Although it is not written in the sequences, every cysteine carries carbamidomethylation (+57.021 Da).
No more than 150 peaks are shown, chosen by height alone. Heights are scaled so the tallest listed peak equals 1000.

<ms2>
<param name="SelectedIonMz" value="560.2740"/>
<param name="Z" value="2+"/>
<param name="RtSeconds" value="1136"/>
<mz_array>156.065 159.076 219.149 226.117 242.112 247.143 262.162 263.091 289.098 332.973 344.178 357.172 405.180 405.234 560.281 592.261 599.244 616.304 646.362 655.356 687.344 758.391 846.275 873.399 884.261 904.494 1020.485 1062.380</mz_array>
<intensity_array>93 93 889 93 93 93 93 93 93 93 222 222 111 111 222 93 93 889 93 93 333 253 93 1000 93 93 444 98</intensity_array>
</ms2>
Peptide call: VFDAAPQESR, confident, 99%
Mods: none | Chemical formula: C48H74N14O17 | Error: -2.0 ppm | Matched intensity: 69% | Backbone bonds with an ion: 5 of 9 | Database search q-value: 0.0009 | Protein's organism: Cicer arietinum | Measured neutral mass: 1118.533 Da | Residues the ladder does not order: P6-R10
Fragment assignments:
* 873.399 = y(8)
* 219.149 = a(2)
* 616.304 = y(5)
* 1020.485 = y(9)
* 687.344 = y(6)
* 758.391 = y(7)
* 344.178 = y(6)++
* 405.180 = internal-FDAA
* 226.117 = internal-PQ
* 247.143 = b(2)

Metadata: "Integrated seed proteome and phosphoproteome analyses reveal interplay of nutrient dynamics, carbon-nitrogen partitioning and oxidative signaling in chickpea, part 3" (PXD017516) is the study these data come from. Organism of origin: Cicer arietinum. The enzyme used for digestion was trypsin. Which instrument? TripleTOF 6600.